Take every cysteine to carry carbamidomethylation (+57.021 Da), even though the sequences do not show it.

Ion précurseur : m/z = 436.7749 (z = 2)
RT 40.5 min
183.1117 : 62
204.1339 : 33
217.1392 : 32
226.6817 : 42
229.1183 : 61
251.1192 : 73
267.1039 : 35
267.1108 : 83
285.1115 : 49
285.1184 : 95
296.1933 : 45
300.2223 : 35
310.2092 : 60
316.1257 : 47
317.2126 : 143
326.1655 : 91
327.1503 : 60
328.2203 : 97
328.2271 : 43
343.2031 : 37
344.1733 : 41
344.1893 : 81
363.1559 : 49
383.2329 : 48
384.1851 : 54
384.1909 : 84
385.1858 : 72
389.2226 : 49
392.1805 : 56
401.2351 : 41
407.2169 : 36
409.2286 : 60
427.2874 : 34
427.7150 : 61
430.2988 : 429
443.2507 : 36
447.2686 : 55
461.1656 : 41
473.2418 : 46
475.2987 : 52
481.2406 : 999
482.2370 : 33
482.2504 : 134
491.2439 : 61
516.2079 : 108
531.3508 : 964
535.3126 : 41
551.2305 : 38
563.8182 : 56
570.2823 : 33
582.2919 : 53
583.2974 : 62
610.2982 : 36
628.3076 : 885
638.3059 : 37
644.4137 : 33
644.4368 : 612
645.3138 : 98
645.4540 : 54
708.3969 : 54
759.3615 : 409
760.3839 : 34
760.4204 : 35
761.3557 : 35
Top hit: EVITILGK
Est. probability: 0.98
Mods: none
Chemical formula: C40H73N9O12
Monoisotopic mass: 871.5379 Da
Species: Candidatus Lokiarchaeum
Measured neutral mass: 871.535 Da
Residues the ladder does not order: E1-V2, G7-K8
Identified fragments: 204.13 [y(2)], 430.30 [y(4)], 531.35 [y(5)], 644.44 [y(6)], 229.12 [b(2)], 443.25 [b(4)], 328.22 [int. ITI]

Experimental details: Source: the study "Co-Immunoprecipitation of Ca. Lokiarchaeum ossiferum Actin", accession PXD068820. The biological material was derived from Candidatus Lokiarchaeum ossiferum. The digestion used trypsin. Recorded on timsTOF HT.